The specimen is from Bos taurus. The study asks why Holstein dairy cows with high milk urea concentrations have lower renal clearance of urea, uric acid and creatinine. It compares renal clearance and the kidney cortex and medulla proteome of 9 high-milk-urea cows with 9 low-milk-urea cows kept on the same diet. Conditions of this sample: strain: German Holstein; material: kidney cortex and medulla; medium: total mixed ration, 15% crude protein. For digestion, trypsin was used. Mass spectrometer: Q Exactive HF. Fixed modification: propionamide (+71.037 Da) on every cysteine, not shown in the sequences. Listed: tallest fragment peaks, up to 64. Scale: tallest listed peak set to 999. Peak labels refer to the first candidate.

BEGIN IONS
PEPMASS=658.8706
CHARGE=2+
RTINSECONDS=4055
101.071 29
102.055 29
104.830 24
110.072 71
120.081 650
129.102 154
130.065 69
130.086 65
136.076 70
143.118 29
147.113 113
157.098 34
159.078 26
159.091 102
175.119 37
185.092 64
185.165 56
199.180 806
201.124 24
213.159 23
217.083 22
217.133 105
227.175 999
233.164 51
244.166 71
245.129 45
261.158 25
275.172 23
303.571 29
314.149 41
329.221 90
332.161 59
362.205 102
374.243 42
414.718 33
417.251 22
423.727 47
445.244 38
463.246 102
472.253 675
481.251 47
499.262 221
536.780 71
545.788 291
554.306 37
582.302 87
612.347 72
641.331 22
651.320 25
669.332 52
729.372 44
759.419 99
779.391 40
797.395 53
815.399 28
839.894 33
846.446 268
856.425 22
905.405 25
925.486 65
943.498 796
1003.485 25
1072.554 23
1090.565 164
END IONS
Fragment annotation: Q immonium 101.071, H immonium 110.072, F immonium 120.081, y1-H2O+ 129.102, y1-NH3+ 130.086, y1+ 147.113, internal PS-CO 157.098, internal PS 185.092, a2+ 199.180, internal FP-CO 217.133, b2+ 227.175, internal LF-CO 233.164, internal FP 245.129, internal LF 261.158, y2+ 275.172, internal FPS-H2O 314.149, internal FPS 332.161, y3+ 362.205, b3+ 374.243, y7-H2O++ 414.718, y7++ 423.727, internal LFPS 445.244, y8-H2O++ 463.246, y8++ 472.253, y4-H2O+ 481.251, y4+ 499.262, y9-H2O++ 536.780, y9++ 545.788, internal PSFIH 582.302, y5+ 612.347, internal PSFIHS 669.332, y6+ 759.419, y7+ 846.446, y8-H2O+ 925.486, y8+ 943.498, y9-H2O+ 1072.554, y9+ 1090.565
Top hit: LLFPSFIHSQK [almost certain]
Calculated monoisotopic mass: 1315.7289 Da | Precursor error: -1.7 ppm | Organism: Bos taurus | Neutral mass: 1315.727 Da | Residues the ladder does not order: none